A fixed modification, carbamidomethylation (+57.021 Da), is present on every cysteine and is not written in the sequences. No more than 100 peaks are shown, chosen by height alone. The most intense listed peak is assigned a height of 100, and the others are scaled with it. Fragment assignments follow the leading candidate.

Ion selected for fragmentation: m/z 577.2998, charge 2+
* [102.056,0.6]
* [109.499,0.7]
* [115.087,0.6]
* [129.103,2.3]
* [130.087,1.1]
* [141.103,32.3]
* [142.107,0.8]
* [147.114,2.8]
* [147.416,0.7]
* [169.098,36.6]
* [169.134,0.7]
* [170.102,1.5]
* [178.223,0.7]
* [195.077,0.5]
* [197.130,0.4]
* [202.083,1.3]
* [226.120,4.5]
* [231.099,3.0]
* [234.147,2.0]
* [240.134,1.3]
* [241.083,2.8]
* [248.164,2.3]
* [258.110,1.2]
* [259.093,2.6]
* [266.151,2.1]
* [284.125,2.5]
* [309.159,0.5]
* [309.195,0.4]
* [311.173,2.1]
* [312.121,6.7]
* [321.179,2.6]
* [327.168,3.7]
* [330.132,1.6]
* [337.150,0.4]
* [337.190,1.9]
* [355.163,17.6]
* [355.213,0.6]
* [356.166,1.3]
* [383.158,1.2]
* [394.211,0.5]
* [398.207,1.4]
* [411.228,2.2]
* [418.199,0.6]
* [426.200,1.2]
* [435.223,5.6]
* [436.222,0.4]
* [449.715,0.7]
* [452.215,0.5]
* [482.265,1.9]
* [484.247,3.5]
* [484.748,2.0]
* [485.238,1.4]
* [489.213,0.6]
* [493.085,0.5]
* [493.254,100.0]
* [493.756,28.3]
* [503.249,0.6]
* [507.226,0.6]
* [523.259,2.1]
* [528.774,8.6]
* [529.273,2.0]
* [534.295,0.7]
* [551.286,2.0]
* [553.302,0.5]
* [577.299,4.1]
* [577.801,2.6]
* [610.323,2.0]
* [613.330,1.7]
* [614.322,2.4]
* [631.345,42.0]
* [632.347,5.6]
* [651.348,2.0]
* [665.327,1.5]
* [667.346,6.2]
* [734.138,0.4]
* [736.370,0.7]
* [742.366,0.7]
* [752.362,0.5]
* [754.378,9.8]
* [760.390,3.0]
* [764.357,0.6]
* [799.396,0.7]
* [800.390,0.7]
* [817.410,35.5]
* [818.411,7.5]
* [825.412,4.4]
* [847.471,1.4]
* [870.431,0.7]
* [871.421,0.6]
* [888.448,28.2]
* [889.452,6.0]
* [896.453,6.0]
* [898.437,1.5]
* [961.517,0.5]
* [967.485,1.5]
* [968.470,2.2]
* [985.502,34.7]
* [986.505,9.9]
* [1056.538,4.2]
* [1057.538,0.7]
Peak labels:
102.056  immonium E
129.103  y1-H2O
130.087  y1-NH3
141.103  a2
142.107  a2 isotope
147.114  y1
169.098  b2
169.134  int. PV-CO
170.102  b2 isotope
197.130  int. PV
202.083  int. NS
226.120  int. PAG
234.147  y2
240.134  int. APA
258.110  int. AGE
266.151  b3
284.125  int. GEP
309.195  a4
311.173  int. PVN
321.179  y3
337.190  b4
355.163  int. PAGE
356.166  int. PAGE isotope
394.211  b5
398.207  int. PVNS
418.199  y4-NH3
435.223  y4
436.222  y4 isotope
452.215  int. PAGEP
484.247  y10-H2O 2+
484.748  y10-H2O 2+ isotope
485.238  int. PVNSS
493.254  y10 2+
493.756  y10 2+ isotope
523.259  b6
528.774  y11 2+
529.273  y11 2+ isotope
534.295  y5
551.286  int. PAGEPV
577.299  precursor 2+
577.801  precursor 2+ isotope
613.330  y6-H2O
614.322  y6-NH3
631.345  y6
632.347  y6 isotope
760.390  y7
799.396  y8-H2O
800.390  y8-NH3
817.410  y8
818.411  y8 isotope
870.431  y9-H2O
871.421  y9-NH3
888.448  y9
889.452  y9 isotope
967.485  y10-H2O
968.470  y10-NH3
985.502  y10
986.505  y10 isotope
1056.538  y11
1057.538  y11 isotope
Matches:
- PAPAGEPVNSSK, near certain
Elemental formula: C49H80N14O18; Explained intensity: 86%; Neutral mass: 1152.585 Da; Order not fixed by the main ion series: none

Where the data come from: Sample conditions: run type: standard; material: synthetic tryptic peptide pool. Acquisition details: instrument Orbitrap Fusion ETD, fragmentation HCD. No biological sample was used; the peptides were synthesised.